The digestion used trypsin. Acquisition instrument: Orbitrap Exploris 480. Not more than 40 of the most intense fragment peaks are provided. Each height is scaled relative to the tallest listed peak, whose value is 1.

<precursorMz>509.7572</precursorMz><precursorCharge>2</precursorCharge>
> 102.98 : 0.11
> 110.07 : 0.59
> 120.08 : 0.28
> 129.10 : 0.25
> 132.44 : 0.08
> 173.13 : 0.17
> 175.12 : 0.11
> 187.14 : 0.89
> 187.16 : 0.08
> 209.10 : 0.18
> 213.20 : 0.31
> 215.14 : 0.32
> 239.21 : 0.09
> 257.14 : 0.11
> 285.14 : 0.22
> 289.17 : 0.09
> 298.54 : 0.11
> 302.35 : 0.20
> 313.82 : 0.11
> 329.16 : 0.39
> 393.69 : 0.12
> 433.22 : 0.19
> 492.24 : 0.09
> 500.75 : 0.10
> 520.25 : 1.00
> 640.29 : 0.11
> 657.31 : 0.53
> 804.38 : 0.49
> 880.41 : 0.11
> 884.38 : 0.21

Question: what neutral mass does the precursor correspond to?
The neutral mass is 1017.500 Da, from (m/z − 1.00728) × 2.

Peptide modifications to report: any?
The answer is no.

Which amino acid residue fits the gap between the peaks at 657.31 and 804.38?
The observed gap, 147.07, agrees with the residue mass of phenylalanine (F), 147.07.

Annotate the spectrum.
  175.12 y1
  433.22 y4
  520.25 y5
  657.31 y6
  329.16 y6(2+)
  804.38 y7
  215.14 b2
  640.29 y6-NH3
  393.69 y7-H2O(2+)
  187.14 a2
  500.75 prec-H2O(2+)
  257.14 internal-FH-CO
  285.14 internal-FH
  110.07 Imm-H
  120.08 Imm-F

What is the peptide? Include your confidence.
TLFHSGNSR
Probability correct: 0.99
Also possible: none close

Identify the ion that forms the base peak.
The m/z 520.25 peak is y5, meaning the last 5 residues (SGNSR), charge 1+.

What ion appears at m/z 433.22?
m/z 433.22 is labelled y4, which refers to the last 4 residues (GNSR), charge 1+.

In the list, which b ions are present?
b2.

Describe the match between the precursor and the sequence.
With a calculated m/z of 509.7569, the error comes to +0.6 ppm.